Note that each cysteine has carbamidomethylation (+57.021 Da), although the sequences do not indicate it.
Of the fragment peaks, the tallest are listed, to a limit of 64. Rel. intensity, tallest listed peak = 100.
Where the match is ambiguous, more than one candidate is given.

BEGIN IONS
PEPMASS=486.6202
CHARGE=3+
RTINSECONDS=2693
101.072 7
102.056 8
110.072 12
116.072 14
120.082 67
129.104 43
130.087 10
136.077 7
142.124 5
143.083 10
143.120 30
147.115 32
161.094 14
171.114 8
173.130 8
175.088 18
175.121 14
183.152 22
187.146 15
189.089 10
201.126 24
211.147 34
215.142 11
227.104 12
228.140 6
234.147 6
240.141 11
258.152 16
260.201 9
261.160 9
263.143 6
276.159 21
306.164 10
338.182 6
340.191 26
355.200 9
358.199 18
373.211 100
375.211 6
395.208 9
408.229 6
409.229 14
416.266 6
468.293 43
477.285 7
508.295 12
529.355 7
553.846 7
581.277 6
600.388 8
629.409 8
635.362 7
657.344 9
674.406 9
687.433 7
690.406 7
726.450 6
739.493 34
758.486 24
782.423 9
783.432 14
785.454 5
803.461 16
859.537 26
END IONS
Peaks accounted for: 175.121 y(1) +R, 416.266 y(3) +IQ, 529.355 y(4) +L, 739.493 y(6) +PL, 553.846 y(9)-H2O++, 306.164 a(2), 101.072 immonium Q, 102.056 immonium E, 120.082 immonium F
Leading candidate: FWEQKPLLIQR, 40%
Precursor neutral mass: 1456.839 Da

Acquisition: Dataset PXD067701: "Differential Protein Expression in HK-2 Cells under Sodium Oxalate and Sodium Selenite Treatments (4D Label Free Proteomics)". Sample: Homo sapiens. Cleaved with trypsin. Note that the data were acquired on Q Exactive with HCD fragmentation.